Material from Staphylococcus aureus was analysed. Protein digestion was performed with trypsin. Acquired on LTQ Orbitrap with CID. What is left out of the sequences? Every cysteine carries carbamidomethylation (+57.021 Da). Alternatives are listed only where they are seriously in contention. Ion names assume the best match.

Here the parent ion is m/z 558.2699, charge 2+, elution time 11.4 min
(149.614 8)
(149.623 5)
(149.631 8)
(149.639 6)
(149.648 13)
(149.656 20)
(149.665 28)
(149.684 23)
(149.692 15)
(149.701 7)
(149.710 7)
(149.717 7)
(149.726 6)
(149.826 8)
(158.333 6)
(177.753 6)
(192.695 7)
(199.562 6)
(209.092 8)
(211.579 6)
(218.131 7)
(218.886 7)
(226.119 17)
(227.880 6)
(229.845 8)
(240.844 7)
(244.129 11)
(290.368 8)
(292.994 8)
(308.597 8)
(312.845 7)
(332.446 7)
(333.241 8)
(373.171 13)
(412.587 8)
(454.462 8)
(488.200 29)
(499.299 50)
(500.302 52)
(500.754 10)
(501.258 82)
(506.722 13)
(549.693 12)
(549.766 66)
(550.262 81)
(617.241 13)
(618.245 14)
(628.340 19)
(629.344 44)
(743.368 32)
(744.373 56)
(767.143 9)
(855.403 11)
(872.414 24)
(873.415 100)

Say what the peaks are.
499.299 (y4); 628.340 (y5); 743.368 (y6); 872.414 (y7); 500.754 (y8 2+); 244.129 (b2); 373.171 (b3); 488.200 (b4); 617.241 (b5); 226.119 (b2-H2O)

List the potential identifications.
DKEDEPLNR (confident, 99%)

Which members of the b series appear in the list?
b2, b3, b4 and b5.

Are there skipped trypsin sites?
Yes; the enzyme missed 1, after K2.

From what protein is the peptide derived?
6-phosphogluconate dehydrogenase, decarboxylating (G0Z46_12745, A0A6G4QI60), residues 268 to 276 (not unique: other genes encoding it, 1).

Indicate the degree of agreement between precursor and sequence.
A theoretical m/z of 558.2700 puts the error at -0.2 ppm.